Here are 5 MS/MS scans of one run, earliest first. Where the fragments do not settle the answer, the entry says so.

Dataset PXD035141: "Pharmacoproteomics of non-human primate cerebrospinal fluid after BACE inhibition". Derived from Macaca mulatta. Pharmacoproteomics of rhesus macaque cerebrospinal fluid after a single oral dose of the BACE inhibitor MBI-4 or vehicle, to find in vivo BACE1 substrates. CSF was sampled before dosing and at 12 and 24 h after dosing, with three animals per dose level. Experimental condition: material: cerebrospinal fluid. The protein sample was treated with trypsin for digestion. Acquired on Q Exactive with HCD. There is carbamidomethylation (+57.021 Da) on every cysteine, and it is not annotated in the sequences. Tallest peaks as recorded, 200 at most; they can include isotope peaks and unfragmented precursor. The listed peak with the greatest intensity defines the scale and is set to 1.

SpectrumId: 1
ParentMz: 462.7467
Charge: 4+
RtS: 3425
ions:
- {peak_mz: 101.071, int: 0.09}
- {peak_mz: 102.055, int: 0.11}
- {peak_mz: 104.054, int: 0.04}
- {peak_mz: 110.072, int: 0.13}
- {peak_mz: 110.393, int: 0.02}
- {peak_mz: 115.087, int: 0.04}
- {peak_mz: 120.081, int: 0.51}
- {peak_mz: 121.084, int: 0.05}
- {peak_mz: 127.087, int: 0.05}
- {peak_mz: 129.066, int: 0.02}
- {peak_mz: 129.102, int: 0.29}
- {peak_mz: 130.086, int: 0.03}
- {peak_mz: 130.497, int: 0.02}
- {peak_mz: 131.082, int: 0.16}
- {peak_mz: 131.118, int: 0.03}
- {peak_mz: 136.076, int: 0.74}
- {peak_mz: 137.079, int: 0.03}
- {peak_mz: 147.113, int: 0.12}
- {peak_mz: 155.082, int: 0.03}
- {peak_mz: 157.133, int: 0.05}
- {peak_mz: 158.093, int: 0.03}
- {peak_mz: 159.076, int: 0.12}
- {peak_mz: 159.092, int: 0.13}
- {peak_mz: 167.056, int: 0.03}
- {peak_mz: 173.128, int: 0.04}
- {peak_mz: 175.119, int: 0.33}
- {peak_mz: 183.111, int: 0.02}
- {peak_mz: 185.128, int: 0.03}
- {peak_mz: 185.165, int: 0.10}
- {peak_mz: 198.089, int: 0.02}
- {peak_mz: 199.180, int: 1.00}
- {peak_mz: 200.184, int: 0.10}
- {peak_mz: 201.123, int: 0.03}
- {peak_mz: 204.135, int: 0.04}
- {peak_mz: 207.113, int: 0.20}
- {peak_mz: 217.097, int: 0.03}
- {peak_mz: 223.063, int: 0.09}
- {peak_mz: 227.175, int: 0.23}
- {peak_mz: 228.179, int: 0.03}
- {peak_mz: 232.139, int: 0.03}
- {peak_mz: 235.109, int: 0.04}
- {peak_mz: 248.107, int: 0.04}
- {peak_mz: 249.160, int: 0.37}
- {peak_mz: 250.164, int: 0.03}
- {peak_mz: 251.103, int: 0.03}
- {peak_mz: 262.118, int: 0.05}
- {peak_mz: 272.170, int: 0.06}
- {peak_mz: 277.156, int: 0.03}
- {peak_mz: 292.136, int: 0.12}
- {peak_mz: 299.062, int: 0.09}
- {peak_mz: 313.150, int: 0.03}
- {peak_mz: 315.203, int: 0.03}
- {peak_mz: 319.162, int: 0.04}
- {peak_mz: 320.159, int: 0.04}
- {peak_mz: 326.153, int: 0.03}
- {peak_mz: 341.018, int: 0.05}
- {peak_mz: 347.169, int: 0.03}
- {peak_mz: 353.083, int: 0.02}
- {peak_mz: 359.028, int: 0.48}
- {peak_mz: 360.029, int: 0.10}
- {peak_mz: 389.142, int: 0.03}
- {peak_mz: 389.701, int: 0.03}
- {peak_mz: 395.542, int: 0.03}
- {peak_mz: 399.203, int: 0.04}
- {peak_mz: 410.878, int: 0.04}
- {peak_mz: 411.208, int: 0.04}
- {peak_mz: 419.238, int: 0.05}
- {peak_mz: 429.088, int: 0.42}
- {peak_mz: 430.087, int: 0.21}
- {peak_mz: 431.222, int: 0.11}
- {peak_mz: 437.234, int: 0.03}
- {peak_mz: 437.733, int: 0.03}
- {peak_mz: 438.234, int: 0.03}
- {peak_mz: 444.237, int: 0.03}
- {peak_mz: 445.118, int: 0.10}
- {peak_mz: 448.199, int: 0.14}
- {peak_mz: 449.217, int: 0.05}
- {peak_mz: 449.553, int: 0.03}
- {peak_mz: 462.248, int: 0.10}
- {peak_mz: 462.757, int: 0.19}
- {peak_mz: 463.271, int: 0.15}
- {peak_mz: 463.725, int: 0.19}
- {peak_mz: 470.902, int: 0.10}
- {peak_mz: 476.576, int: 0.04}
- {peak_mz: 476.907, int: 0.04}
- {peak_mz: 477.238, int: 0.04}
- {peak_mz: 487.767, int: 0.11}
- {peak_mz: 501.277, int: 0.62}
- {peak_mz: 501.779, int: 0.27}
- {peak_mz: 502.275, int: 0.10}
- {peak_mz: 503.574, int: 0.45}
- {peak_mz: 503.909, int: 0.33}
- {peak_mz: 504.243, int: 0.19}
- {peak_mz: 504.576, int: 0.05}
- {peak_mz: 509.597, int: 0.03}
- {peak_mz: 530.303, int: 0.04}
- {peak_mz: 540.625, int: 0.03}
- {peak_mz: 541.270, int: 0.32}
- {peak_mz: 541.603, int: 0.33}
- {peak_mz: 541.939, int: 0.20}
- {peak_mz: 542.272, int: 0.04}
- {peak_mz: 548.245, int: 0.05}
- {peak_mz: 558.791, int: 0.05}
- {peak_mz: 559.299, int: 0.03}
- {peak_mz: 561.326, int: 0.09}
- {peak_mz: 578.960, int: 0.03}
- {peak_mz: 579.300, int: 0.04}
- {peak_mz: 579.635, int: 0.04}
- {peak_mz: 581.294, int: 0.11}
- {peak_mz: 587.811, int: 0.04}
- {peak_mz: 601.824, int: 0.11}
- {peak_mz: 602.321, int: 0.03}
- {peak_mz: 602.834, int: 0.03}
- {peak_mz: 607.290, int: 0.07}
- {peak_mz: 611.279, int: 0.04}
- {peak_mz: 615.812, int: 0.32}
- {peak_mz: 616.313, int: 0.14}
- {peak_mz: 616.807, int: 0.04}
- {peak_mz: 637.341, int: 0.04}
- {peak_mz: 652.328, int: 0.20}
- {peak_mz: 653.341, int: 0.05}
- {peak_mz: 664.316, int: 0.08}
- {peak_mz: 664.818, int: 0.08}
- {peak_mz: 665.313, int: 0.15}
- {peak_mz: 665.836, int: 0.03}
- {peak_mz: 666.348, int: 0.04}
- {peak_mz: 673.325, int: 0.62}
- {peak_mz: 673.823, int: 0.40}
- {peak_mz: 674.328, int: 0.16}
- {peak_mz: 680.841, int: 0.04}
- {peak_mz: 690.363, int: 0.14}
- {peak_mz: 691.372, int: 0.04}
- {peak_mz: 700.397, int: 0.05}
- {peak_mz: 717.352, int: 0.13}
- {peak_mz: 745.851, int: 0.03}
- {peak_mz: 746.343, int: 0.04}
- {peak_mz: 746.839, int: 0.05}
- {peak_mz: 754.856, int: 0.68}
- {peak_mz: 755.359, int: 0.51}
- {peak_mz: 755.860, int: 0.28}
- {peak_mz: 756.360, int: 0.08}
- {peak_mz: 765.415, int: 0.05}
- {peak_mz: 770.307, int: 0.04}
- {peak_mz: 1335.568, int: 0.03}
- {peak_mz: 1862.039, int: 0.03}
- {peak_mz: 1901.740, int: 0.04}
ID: LLIYDNN[Deamidated]KRPSGVSDR
Confidence in the match: 0.95
PTMs: deamidation on N7; Chemical formula: C79H130N24O27; Theoretical neutral mass: 1846.9537 Da; Order not shown by the fragments: P10-D15
Assigned peaks:
175.119  y(1)
717.352  y(7)
437.234  y(8)^2
501.277  y(9)^2
558.791  y(10)^2
615.812  y(11)^2
410.878  y(11)^3
673.325  y(12)^2
449.217  y(12)^3
754.856  y(13)^2
503.574  y(13)^3
541.270  y(14)^3
578.960  y(15)^3
227.175  b(2)
158.093  y(1)-NH3
664.316  y(12)-H2O^2
745.851  y(13)-H2O^2
746.343  y(13)-NH3^2
199.180  a(2)
249.160  internal-IY-CO
277.156  internal-IY
136.076  imm Y
137.079  imm Y iso1
200.184  a(2) iso1
228.179  b(2) iso1
250.164  internal-IY-CO iso1
411.208  y(11)^3 iso1
437.733  y(8)^2 iso1
438.234  y(8)^2 iso2
449.553  y(12)^3 iso1
501.779  y(9)^2 iso1
503.909  y(13)^3 iso1
504.243  y(13)^3 iso2
504.576  y(13)^3 iso3
541.603  y(14)^3 iso1
541.939  y(14)^3 iso2
542.272  y(14)^3 iso3
579.300  y(15)^3 iso1
579.635  y(15)^3 iso2
616.313  y(11)^2 iso1
664.818  y(12)-H2O^2 iso1
673.823  y(12)^2 iso1
674.328  y(12)^2 iso2
746.839  y(13)-NH3^2 iso1
755.359  y(13)^2 iso1
755.860  y(13)^2 iso2
756.360  y(13)^2 iso3

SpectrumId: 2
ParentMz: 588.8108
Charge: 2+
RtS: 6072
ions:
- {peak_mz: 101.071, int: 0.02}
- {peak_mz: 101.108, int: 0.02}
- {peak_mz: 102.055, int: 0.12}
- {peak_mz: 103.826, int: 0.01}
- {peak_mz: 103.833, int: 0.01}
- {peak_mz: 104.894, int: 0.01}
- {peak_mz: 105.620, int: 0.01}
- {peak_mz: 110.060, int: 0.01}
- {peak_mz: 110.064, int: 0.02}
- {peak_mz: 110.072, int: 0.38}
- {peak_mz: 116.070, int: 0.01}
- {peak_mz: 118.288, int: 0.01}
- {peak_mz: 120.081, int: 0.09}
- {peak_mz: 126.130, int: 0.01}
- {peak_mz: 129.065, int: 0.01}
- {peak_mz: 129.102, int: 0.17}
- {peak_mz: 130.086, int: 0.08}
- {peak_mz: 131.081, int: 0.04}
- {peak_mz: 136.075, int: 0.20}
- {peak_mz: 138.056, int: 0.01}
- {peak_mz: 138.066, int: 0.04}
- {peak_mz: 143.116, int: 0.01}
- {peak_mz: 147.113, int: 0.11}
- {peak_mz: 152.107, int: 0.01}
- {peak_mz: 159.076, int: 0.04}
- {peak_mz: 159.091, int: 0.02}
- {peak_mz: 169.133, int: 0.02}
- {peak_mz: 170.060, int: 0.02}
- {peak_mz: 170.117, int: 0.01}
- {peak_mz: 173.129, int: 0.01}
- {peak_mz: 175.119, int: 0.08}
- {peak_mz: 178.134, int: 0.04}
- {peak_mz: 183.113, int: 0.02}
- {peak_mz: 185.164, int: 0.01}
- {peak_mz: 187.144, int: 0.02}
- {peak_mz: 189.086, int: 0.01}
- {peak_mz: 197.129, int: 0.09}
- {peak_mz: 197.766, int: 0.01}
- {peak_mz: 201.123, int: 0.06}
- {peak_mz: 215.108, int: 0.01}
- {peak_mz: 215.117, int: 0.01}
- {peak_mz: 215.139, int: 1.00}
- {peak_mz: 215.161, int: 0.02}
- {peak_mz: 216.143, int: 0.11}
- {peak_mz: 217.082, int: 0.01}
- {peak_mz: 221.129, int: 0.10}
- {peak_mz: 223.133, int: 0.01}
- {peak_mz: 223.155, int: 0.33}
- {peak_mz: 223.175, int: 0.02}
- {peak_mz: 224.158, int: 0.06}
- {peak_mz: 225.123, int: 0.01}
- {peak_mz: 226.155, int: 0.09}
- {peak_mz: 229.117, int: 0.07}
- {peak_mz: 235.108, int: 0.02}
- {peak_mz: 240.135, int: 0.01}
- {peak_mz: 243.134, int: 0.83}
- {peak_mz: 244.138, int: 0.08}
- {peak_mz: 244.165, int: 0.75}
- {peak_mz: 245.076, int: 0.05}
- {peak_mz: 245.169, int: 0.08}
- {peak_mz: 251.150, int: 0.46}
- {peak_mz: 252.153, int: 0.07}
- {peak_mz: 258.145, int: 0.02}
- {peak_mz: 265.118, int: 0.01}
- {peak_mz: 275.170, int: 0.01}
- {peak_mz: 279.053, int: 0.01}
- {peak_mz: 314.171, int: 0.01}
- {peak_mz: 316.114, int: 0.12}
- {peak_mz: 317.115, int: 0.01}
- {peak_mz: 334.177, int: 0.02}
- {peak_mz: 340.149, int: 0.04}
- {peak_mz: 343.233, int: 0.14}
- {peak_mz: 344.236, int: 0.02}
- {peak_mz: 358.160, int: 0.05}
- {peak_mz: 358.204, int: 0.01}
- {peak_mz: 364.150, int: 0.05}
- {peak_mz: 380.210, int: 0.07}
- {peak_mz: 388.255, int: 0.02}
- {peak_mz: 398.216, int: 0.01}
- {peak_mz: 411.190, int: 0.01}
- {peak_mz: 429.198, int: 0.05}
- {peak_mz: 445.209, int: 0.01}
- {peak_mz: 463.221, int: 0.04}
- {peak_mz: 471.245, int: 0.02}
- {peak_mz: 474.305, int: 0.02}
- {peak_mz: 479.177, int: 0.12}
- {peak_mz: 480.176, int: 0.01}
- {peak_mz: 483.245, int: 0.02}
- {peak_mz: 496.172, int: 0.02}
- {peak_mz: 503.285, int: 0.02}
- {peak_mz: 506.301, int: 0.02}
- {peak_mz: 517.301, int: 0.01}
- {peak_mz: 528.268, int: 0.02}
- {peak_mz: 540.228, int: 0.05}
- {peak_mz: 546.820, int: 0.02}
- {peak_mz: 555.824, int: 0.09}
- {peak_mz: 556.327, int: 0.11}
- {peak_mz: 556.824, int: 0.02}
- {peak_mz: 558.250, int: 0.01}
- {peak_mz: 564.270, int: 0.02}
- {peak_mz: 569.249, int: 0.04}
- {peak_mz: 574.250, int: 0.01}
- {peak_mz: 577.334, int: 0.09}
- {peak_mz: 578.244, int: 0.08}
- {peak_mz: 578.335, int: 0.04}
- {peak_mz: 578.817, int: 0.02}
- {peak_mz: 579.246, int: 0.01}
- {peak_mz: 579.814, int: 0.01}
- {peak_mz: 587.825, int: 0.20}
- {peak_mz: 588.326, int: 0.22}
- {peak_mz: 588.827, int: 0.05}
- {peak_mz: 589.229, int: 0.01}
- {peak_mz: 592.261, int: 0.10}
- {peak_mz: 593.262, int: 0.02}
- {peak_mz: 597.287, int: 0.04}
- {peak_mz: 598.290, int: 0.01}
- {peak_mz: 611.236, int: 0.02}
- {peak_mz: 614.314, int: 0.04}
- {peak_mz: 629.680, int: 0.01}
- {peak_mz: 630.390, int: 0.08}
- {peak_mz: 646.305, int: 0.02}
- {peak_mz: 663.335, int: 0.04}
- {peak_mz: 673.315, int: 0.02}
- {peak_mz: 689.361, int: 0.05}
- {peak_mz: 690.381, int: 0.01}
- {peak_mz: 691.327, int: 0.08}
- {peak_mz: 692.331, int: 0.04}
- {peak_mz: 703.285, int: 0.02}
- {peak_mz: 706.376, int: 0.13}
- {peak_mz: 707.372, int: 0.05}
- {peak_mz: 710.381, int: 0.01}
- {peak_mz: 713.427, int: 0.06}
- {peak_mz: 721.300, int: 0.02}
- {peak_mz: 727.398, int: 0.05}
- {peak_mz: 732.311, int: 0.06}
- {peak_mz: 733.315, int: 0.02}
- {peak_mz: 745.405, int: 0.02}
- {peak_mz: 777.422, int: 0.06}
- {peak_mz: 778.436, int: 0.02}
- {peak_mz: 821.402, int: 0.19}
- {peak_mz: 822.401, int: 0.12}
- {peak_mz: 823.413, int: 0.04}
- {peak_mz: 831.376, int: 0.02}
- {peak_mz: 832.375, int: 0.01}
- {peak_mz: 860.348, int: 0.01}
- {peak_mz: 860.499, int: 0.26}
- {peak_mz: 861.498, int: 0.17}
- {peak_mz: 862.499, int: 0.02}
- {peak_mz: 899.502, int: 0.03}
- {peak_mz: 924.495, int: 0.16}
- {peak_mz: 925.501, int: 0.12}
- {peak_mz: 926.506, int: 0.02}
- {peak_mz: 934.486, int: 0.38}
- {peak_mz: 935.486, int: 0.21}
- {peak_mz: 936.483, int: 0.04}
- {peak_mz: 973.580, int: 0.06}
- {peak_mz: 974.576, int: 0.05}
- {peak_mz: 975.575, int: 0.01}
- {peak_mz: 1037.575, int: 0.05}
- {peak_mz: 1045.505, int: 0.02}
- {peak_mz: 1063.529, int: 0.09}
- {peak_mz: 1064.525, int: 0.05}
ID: LELDEAYVPK
Confidence in the match: 0.99
PTMs: none; Chemical formula: C54H85N11O18; Theoretical neutral mass: 1175.6074 Da; Order not shown by the fragments: none
Assigned peaks:
147.113  y(1)
244.165  y(2)
343.233  y(3)
506.301  y(4)
577.334  y(5)
706.376  y(6)
821.402  y(7)
934.486  y(8)
1063.529  y(9)
243.134  b(2)
471.245  b(4)
129.102  y(1)-H2O
130.086  y(1)-NH3
226.155  y(2)-H2O
225.123  b(2)-H2O
215.139  a(2)
169.133  internal-VP-CO
197.129  internal-VP
201.123  internal-LD-CO
217.082  internal-DE-CO
229.117  internal-LD
235.108  internal-AY
245.076  internal-DE
316.114  internal-DEA
334.177  internal-AYV
340.149  internal-ELD-H2O
358.160  internal-ELD
364.150  internal-EAY
429.198  internal-LDEA
463.221  internal-EAYV
479.177  internal-DEAY
101.108  imm K
102.055  imm E
136.075  imm Y
216.143  a(2) iso1
244.138  b(2) iso1
245.169  y(2) iso1
317.115  internal-DEA iso1
344.236  y(3) iso1
480.176  internal-DEAY iso1
578.335  y(5) iso1
822.401  y(7) iso1
935.486  y(8) iso1
936.483  y(8) iso2
1064.525  y(9) iso1

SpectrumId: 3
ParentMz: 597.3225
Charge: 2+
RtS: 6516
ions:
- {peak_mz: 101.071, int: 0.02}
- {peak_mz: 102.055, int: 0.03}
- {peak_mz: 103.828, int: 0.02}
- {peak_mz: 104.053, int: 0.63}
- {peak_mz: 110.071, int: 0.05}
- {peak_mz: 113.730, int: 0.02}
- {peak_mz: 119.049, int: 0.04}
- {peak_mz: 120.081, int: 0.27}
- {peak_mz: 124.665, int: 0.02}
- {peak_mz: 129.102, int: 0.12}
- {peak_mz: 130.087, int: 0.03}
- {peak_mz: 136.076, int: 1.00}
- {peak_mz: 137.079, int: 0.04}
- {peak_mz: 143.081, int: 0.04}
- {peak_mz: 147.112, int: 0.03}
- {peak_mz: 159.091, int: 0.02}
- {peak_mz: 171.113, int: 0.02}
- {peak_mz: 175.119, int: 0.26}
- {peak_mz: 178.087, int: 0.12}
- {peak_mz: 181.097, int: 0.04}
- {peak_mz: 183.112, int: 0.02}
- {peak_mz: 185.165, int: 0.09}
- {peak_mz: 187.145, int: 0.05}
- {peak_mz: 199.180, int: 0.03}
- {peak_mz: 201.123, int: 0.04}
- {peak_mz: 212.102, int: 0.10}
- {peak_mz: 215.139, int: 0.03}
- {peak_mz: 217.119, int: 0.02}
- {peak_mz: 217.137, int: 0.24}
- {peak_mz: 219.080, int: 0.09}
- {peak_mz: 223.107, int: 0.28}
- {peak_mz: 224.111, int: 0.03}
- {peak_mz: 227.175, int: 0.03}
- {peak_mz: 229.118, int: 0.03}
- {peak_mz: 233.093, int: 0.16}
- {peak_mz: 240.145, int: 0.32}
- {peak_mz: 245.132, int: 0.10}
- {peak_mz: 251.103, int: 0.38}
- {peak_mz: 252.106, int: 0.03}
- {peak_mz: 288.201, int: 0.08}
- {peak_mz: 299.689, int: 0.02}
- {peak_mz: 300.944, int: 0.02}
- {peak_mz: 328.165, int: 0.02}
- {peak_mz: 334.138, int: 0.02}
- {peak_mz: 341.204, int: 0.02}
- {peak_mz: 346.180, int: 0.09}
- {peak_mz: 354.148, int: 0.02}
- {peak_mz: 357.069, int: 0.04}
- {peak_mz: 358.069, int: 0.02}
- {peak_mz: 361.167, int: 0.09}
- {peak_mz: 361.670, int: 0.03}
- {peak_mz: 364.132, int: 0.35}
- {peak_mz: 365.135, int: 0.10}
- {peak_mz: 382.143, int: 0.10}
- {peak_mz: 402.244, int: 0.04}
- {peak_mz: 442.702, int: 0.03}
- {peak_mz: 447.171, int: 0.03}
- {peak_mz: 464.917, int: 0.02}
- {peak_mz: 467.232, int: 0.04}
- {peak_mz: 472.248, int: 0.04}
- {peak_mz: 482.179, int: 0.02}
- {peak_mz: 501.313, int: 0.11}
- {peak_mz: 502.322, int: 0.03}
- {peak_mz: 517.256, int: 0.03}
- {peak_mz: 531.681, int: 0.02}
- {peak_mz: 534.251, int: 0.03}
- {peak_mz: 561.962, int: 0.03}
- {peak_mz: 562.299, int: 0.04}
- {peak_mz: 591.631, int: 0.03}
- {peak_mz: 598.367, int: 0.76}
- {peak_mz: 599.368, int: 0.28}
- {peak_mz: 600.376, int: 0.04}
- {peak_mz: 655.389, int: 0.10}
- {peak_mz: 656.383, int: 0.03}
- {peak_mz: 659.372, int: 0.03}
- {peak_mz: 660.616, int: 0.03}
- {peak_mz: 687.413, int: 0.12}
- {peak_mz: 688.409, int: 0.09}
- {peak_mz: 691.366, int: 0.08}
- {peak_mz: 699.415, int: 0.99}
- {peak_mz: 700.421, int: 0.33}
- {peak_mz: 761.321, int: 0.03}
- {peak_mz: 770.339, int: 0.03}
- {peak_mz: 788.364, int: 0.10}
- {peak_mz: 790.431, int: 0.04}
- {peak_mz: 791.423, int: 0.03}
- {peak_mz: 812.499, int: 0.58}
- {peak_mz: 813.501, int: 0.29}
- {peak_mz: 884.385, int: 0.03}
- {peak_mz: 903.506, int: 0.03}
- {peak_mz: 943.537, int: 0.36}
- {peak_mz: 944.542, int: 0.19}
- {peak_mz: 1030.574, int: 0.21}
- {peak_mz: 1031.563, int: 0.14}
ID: YSMITPNVLR
Confidence in the match: 0.99
PTMs: none; Chemical formula: C53H88N14O15S; Theoretical neutral mass: 1192.6274 Da; Order not shown by the fragments: N7-V8
Assigned peaks:
175.119  y(1)
288.201  y(2)
501.313  y(4)
299.689  y(5)^2
699.415  y(6)
812.499  y(7)
943.537  y(8)
1030.574  y(9)
251.103  b(2)
382.143  b(3)
341.204  y(6)-H2O^2
233.093  b(2)-H2O
364.132  b(3)-H2O
223.107  a(2)
354.148  a(3)
187.145  internal-IT-CO
212.102  internal-PN
215.139  internal-IT
217.137  internal-MI-CO
219.080  internal-SM
245.132  internal-MI
346.180  internal-MIT
104.053  imm M
136.076  imm Y
137.079  imm Y iso1
224.111  a(2) iso1
252.106  b(2) iso1
365.135  b(3)-H2O iso1
700.421  y(6) iso1
813.501  y(7) iso1
944.542  y(8) iso1

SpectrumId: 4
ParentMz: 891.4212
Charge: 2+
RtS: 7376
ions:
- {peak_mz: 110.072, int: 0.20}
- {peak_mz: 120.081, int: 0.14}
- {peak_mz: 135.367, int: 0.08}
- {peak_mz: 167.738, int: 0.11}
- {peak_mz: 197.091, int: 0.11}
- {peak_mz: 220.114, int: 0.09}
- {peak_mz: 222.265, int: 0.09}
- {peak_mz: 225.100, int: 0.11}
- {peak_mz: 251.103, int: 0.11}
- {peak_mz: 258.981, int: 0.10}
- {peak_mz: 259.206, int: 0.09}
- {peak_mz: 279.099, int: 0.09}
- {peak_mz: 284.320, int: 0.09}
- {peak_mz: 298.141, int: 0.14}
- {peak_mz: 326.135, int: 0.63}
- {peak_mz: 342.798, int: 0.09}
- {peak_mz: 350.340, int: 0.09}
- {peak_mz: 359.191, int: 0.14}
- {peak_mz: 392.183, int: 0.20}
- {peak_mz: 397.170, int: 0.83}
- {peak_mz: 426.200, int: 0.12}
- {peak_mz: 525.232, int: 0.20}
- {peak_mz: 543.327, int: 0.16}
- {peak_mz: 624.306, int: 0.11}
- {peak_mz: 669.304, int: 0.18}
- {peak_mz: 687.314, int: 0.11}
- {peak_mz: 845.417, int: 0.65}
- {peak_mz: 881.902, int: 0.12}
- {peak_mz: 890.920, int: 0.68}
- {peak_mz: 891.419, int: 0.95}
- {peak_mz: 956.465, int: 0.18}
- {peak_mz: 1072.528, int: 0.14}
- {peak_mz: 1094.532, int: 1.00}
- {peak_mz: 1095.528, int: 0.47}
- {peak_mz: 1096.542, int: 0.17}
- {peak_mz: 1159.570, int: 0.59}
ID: DYLASHPFDTGMTLGR at M+1
Confidence in the match: 0.60
Other candidates: something else (prob. 0.40)
Assigned peaks:
1094.532  y(10)
279.099  b(2)
392.183  b(3)
687.314  b(6)
669.304  b(6)-H2O
251.103  a(2)
881.902  precursor-H2O^2
890.920  precursor^2
110.072  imm H
120.081  imm F
891.419  precursor^2 iso1
1095.528  y(10) iso1

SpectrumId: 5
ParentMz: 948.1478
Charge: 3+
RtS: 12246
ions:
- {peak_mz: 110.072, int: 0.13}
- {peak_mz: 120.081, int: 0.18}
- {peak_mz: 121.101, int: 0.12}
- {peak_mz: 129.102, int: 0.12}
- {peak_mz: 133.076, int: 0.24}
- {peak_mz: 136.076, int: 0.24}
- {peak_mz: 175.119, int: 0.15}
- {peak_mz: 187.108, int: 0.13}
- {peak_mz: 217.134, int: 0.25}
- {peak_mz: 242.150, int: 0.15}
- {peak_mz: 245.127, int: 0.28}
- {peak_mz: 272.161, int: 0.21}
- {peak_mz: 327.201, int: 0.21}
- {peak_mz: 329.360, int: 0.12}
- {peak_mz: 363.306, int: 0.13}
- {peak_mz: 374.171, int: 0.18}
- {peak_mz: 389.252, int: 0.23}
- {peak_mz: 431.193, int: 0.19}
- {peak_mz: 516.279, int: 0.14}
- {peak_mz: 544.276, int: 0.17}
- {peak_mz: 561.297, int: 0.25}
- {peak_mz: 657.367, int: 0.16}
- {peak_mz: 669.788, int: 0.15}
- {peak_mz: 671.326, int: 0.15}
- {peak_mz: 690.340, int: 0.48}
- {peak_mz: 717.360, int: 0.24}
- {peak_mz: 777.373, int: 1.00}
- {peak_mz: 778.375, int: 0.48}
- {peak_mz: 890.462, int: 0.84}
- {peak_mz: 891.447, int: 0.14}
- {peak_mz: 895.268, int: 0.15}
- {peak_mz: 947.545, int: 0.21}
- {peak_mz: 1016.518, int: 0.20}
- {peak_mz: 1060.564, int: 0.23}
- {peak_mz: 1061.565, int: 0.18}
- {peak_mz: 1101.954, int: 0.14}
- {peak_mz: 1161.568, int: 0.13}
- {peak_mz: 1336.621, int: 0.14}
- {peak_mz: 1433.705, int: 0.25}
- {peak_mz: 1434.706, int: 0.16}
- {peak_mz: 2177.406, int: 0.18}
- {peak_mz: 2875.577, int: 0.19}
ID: SALLYDSLQTESVPFEGLLSEGDTIR at M+2
Confidence in the match: 0.90
PTMs: none; Chemical formula: C125H198N30O45; Theoretical neutral mass: 2839.4127 Da; Order not shown by the fragments: S1-L3, L4-V13, P14-E16, G17-L18, G22-D23, T24-I25
Assigned peaks:
175.119  y(1)
389.252  y(3)
561.297  y(5)
690.340  y(6)
777.373  y(7)
890.462  y(8)
1060.564  y(10)
1433.705  y(13)
717.360  y(13)^2
272.161  b(3)
544.276  y(5)-NH3
187.108  internal-SV
217.134  internal-PF-CO
242.150  internal-LQ
245.127  internal-PF
374.171  internal-PFE
431.193  internal-PFEG
120.081  imm F
136.076  imm Y
778.375  y(7) iso1
1061.565  y(10) iso1
1434.706  y(13) iso1